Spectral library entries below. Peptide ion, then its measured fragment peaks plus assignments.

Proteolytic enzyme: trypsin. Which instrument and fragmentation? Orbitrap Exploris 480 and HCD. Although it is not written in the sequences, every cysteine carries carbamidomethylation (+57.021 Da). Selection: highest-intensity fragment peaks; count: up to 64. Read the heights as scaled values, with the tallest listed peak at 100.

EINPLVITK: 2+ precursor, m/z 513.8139
-----
110.0703|21
120.0799|100
129.0650|17
129.1013|65 <y1-H2O>
130.0857|14 <y1-NH3>
136.0748|68
143.0806|9
143.1168|19
147.1118|31 <y1>
157.1324|7
158.0920|8
159.0753|9
159.0909|8
169.1326|19
171.1116|16
173.1271|10
175.1178|31
182.0798|13
183.1122|10
183.1477|12
185.1631|15
187.1070|9
187.1430|10
191.1171|8
197.1273|48
199.1792|18
200.1385|9
201.1218|13
211.1426|16
213.1577|14
215.1376|68 <a2>
225.1221|10 <b2-H2O>
227.1748|9
228.1338|9
233.1637|28
235.1432|8
243.1318|16 <b2>
244.1644|16
248.1596|12 <y2>
249.1586|13
253.1160|12
261.1586|20
270.1889|9
284.1948|18
288.2011|9
310.2108|18 <int(PLV)>
325.1849|11 <int(INP)>
335.7260|12 <y6²⁺>
361.2428|15 <y3>
375.7210|9
424.2495|10 <int(NPLV)>
460.3076|12 <y4>
498.2817|8
521.2793|13
581.3195|8
592.3179|10
670.4463|28 <y6>
679.3442|19
728.3671|16
746.4573|15
784.5009|12
798.4335|10
799.4470|12
810.3889|8
-----
Reliability: high

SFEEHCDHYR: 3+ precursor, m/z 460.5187
-----
110.0711|42 <imm(H)>
120.0807|86 <imm(F)>
122.0814|11
129.0658|12
129.1022|100
130.0861|21
133.0432|9 <imm(C(cam))>
136.0757|18 <imm(Y)>
141.0655|26
143.0814|9
143.1177|12
147.1127|66
158.0929|10 <y1-NH3>
159.0763|22
159.0919|18
159.1127|9
161.0919|11
169.0970|11
171.0768|8
173.1283|18
175.1188|53 <y1>
177.1025|18
187.0710|19
189.0870|8
197.1282|7
199.1805|18
201.1233|23
204.1347|20
207.1128|60 <a2>
215.1398|10
217.0967|17 <b2-H2O>
217.1193|10
218.1498|10
229.1177|13
234.1460|13
242.1857|10
245.0920|12
246.1237|13
248.1617|10
260.1967|29
262.1157|10
274.1210|10
274.1865|12
296.1962|9
330.1711|26
345.2260|20
347.2297|17
442.3073|13
443.2623|39
444.1799|16 <y6²⁺>
475.2391|16 <y3>
491.2467|8
518.2899|9
544.2824|9
562.2831|17
564.2159|11 <y8-H2O²⁺>
590.2669|8 <y4>
596.3013|9
659.3336|44
690.3762|9
717.3914|10
750.2948|22 <y5>
789.4412|8
918.4832|8
-----
Reliability: high

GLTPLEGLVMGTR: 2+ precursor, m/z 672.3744
-----
110.0703|11
120.0798|77
129.1012|42
132.1010|12
136.0746|63
143.1167|60 <a2>
147.1116|19
157.1322|24
159.0908|20
169.0957|31
171.1114|67 <b2>
173.1276|10
175.1180|29 <y1>
182.0798|14
183.1478|62
185.1271|21
185.1627|16
187.1060|10
187.1423|17
197.1272|15
199.1061|14
199.1790|27
201.1219|91
211.1425|42
213.1587|13
215.1375|26
227.1009|15
227.1738|38
228.1336|13
229.1166|30
229.1530|20
233.1626|20
240.1325|12
242.1485|12
245.1845|12
249.1579|13
261.1576|14
272.1576|19 <b3>
282.1792|20
294.1792|12
296.1954|11
300.1530|23 <int(LEG)>
333.1869|12 <y3>
340.1837|21 <int(PLE)>
409.2769|10
413.2768|22
450.2271|21
464.2222|13 <y4>
498.2442|11
536.7897|35 <y10²⁺>
563.2940|25 <y5>
583.2927|12
583.7962|14
619.2881|18
619.7899|20
733.3963|68 <y7>
775.3885|44
862.4379|88 <y8>
892.4212|11
892.9273|15
975.5229|41 <y9>
985.5695|12
986.5606|11
1072.5740|100 <y10>
-----
Reliability: high